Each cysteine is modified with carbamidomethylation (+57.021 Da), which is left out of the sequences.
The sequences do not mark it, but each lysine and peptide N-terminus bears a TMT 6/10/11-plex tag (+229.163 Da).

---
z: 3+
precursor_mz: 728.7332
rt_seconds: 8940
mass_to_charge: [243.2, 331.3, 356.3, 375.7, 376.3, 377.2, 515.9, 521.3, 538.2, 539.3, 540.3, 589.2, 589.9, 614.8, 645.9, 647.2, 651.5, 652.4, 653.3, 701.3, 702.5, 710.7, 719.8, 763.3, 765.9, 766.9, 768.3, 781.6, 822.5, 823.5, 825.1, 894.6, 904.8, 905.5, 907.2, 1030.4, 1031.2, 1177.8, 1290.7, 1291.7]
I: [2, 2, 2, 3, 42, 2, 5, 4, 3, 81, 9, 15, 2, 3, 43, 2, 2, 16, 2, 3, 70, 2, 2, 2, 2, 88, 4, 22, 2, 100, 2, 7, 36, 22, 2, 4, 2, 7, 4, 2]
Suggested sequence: TPADTDAEFLIELYK - 99%
PTMs: only the fixed ones
Theoretical neutral mass: 2183.1767 Da
Precursor error: +0.5 ppm
Matched intensity: 90%
Backbone bonds with an ion: 8 of 14
Source protein: Armadillo-type fold (PAPYR_6159, A0ABQ8UIE4)
Ions assigned:
- 331.3: b1
- 376.3: y1
- 377.2: y1 iso1
- 515.9: b8(2+)
- 521.3: y2-H2O
- 539.3: y2
- 540.3: y2 iso1
- 589.2: b9(2+)
- 645.9: b10(2+)
- 652.4: y3
- 653.3: y3 iso1
- 702.5: b11(2+)
- 766.9: b12(2+)
- 781.6: y4
- 823.5: b13(2+)
- 894.6: y5
- 904.8: b14(2+)
- 1030.4: b8
- 1177.8: b9
- 1290.7: b10
- 1291.7: b10 iso1

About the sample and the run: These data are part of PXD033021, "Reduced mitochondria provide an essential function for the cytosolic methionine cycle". Sampled organism(s): Paratrimastix pyriformis. Sample details: material: cells; tmt channels: differential centrifugation subcellular fractions (LOPIT). The protease here was trypsin. The instrument in this experiment was Orbitrap Fusion; ions were fragmented by CID. Fragment tolerance: 0.5 m/z.